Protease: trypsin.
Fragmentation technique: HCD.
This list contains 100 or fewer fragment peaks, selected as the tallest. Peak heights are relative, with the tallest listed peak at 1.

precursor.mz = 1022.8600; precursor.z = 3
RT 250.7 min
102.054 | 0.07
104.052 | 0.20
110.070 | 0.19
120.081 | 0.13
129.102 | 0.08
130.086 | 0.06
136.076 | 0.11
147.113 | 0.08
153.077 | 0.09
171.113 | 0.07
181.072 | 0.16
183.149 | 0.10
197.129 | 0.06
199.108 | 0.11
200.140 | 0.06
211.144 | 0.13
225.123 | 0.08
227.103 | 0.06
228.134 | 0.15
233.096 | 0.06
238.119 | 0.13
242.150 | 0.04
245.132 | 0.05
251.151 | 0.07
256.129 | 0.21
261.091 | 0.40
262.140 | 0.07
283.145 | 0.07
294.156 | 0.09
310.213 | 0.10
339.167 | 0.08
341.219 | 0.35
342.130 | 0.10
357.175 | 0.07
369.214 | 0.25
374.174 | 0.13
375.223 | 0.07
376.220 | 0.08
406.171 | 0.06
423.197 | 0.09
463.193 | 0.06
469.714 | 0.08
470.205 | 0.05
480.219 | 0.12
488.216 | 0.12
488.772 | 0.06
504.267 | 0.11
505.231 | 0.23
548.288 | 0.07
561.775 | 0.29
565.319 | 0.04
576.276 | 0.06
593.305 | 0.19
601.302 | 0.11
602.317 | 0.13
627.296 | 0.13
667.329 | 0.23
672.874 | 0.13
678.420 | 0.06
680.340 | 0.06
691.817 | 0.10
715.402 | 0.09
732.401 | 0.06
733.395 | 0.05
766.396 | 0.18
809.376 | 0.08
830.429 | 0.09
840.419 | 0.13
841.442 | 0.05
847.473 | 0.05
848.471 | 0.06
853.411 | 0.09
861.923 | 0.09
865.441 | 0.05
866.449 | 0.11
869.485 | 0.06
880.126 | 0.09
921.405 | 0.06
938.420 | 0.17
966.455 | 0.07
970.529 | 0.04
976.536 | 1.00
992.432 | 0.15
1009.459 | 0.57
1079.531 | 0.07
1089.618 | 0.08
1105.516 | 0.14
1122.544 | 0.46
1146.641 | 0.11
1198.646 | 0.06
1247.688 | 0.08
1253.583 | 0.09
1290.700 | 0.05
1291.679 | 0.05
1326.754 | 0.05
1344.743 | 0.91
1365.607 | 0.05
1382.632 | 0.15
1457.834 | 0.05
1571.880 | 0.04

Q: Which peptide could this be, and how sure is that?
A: (carb)-HLEGLSEEAIMELNLPTGIPIVYELDK
Confidence: 0.99

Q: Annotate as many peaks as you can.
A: 147.113 y1 | 262.140 y2 | 375.223 y3 | 504.267 y4 | 667.329 y5 | 766.396 y6 | 976.536 y8 | 488.772 y8 2+ | 1089.618 y9 | 1146.641 y10 | 1247.688 y11 | 1344.743 y12 | 672.874 y12 2+ | 1457.834 y13 | 1571.880 y14 | 181.072 b1 | 294.156 b2 | 423.197 b3 | 480.219 b4 | 593.305 b5 | 680.340 b6 | 809.376 b7 | 938.420 b8 | 469.714 b8 2+ | 1009.459 b9 | 505.231 b9 2+ | 1122.544 b10 | 561.775 b10 2+ | 1253.583 b11 | 627.296 b11 2+ | 1382.632 b12 | 691.817 b12 2+ | 861.923 b15 2+ | 129.102 y1-H2O | 130.086 y1-NH3 | 853.411 b15-NH3 2+ | 153.077 a1 | 171.113 internal GL | 183.149 internal LP-CO | 199.108 internal PT | 200.140 internal LN-CO | 211.144 internal LP | 228.134 internal LN | 233.096 internal ME-CO | 238.119 internal PTG-H2O | 245.132 internal IM | 256.129 internal PTG | 261.091 internal ME | 310.213 internal PIV | 339.167 internal ELN-H2O | 341.219 internal LNL | 357.175 internal ELN | 369.214 internal LPTG | 374.174 internal IME | 376.220 internal IVY | 488.216 internal MELN | 602.317 internal PIVYE | 715.402 internal PIVYEL | 102.054 imm E | 104.052 imm M | 110.070 imm H | 136.076 imm Y